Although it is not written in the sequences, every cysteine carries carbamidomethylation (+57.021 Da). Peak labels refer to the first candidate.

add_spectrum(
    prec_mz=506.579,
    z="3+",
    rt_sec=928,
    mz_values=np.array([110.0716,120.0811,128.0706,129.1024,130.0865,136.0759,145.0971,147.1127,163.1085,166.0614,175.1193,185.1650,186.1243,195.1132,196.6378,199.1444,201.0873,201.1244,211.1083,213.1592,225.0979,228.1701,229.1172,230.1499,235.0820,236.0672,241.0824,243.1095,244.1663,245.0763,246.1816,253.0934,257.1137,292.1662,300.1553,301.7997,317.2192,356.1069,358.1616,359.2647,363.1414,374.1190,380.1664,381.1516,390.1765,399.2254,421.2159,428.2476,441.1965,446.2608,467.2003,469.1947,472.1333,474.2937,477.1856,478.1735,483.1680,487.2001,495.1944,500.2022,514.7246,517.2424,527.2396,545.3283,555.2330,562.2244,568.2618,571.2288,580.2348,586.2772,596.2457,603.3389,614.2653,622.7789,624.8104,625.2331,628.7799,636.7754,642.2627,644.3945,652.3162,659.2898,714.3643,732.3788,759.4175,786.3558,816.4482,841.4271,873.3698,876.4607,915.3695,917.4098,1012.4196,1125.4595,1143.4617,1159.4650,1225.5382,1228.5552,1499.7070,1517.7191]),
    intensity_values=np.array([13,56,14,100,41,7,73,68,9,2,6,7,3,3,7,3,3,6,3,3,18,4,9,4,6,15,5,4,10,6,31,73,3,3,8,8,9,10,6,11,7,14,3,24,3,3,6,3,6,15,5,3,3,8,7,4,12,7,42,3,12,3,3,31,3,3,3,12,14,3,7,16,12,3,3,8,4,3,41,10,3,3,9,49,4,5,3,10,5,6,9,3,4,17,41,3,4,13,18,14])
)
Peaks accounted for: -
Putative IDs: none found

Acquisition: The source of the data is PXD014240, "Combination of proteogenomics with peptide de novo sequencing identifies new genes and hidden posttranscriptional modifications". The sample analysed here came from Sordaria macrospora. Experimental condition: strain: R19027 (wild type); genotype: wild type; genome: PRJNA391581; material: mycelium; time: 7 days; medium: BMM liquid medium; method: trypsin digestion, pH 8. Peptides were produced with trypsin as the protease.